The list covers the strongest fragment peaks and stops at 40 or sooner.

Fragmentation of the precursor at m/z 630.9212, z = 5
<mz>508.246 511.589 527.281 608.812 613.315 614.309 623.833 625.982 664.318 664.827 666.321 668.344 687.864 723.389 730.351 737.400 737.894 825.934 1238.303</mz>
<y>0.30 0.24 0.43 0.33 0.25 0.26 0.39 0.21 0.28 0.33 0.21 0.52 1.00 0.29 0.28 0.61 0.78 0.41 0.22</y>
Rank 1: YLEKPHHVEIQVFADQYGNTIHLNER (confidence 90%)
Mods: none | Precursor mass error: +0.4 ppm | Intensity explained: 56% | Cleavages seen: 7 of 25 | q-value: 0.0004 | Protein: Propionyl-CoA carboxylase, alpha subunit (pccA, Q1DDA2) | Position in protein: 204-229
Identified fragments: 668.344 = y5, 527.281 = y9^2+, 608.812 = y10^2+, 730.351 = y12^2+, 623.833 = b10^2+, 687.864 = b11^2+, 737.400 = b12^2+, 664.318 = y11-NH3^2+, 614.309 = b5-NH3

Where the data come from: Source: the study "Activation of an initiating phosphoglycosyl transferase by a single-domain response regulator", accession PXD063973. Sampled organism(s): Myxococcus xanthus DK 1622. Sample conditions: strain: DK1622 background; material: cells. The peptides come from proteins digested with trypsin. Instrument: Orbitrap Exploris 480, HCD.